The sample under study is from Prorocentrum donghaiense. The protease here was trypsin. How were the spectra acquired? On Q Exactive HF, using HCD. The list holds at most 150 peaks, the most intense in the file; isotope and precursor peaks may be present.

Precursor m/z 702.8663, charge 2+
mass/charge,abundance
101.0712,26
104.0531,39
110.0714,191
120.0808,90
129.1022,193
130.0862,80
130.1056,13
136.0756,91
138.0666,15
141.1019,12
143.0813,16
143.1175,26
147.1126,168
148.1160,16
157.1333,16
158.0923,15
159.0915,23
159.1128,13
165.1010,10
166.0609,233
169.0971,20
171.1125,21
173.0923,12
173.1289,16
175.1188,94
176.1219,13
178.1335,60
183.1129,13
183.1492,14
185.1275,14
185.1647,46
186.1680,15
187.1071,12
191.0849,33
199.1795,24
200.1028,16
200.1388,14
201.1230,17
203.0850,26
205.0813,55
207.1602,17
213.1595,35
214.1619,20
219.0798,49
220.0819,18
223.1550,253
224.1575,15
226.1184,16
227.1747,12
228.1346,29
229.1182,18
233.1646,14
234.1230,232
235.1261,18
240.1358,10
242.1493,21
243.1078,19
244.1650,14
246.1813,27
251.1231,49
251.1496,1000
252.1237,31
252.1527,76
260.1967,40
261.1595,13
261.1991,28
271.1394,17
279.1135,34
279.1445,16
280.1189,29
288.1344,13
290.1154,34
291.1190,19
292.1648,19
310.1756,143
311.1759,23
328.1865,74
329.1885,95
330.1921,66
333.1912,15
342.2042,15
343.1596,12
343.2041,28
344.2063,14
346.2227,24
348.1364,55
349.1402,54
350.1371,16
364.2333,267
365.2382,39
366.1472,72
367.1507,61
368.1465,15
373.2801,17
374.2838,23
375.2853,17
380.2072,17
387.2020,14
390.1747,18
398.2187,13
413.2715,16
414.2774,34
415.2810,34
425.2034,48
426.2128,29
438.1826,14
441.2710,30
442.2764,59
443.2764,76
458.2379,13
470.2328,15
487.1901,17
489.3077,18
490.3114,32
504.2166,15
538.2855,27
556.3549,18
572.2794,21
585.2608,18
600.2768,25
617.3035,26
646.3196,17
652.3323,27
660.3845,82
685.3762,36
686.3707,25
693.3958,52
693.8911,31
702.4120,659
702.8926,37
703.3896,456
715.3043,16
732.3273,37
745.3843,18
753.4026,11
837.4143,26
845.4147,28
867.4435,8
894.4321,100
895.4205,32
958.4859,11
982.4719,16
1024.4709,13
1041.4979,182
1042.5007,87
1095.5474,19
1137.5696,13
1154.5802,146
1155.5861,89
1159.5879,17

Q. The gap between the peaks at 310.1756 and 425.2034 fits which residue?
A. The distance between the peaks is 115.0278, which fits the residue mass of aspartate (D), 115.0269.

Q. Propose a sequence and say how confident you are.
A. LHIFGGQNLDYK
Assignment confidence: confident, 99%
Not ruled out: none

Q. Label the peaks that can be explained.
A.
ion	m/z
imm(Q)	101.0712
imm(H)	110.0714
imm(F)	120.0808
y1-H2O	129.1022
y1-NH3	130.0862
y1-H2O isotope	130.1056
imm(Y)	136.0756
y1	147.1126
y1 isotope	148.1160
internal NL-CO	200.1388
internal LD-CO	201.1230
a2	223.1550
a2 isotope	224.1575
internal NL	228.1346
internal LD	229.1182
internal IF-CO	233.1646
internal QN	243.1078
b2	251.1496
b2 isotope	252.1527
internal IF	261.1595
y2-H2O	292.1648
y2	310.1756
y2 isotope	311.1759
internal NLD	343.1596
b3-H2O	346.2227
b3	364.2333
b3 isotope	365.2382
internal FGGQ	390.1747
internal HIF	398.2187
y3	425.2034
y4	538.2855
y11++	646.3196
y5	652.3323
b7	753.4026
y7	837.4143
b8	867.4435
y8	894.4321
y9-NH3	1024.4709
y9	1041.4979
y9 isotope	1042.5007
b10	1095.5474
y10	1154.5802
y10 isotope	1155.5861

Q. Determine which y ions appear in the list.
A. y1, y2, y3, y4, y5, y7, y8, y9, y10 and y11.